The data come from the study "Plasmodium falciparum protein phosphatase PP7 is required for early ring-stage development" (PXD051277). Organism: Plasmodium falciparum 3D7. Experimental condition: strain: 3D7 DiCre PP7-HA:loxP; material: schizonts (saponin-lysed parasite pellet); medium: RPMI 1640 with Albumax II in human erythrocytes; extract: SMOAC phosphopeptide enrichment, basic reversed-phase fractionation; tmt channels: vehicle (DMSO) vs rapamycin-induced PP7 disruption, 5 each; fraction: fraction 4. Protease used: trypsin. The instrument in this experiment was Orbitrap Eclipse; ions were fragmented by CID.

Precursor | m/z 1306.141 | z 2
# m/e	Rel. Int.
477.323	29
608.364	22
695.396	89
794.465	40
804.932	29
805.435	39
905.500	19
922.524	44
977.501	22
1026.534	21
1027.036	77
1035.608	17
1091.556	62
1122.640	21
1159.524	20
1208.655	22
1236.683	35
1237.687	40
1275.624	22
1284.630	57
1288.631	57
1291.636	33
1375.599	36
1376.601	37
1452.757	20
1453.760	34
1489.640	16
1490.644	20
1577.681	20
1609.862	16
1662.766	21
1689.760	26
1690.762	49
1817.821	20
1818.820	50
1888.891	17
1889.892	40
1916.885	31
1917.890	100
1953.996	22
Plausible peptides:
1) [Acetyl]-ASTEEVSQERSENSIQVSMTK[TMT6plex], probability 99%
PTMs: acetylation on the N-terminus and a TMT 6/10/11-plex tag on K21
Formula: C103[13C]4H180N29[15N]O43S
Calculated mass: 2610.2646 Da
Cleavages seen: 11 of 20
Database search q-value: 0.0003
From protein: Endonuclease ALBA3 (ALBA3, Q8IJX8)
Protein positions: 2-22
Fragment matches: 477.323 y2, 608.364 y3, 695.396 y4, 794.465 y5, 804.932 y12++, 805.435 y12++ isotope, 905.500 y6-NH3, 922.524 y6, 1026.534 y16++, 1035.608 y7, 1122.640 y8, 1159.524 b10, 1236.683 y9, 1237.687 y9 isotope, 1375.599 b12, 1376.601 b12 isotope, 1452.757 y11, 1453.760 y11 isotope, 1489.640 b13, 1490.644 b13 isotope, 1689.760 b15, 1690.762 b15 isotope, 1817.821 b16, 1888.891 a17, 1916.885 b17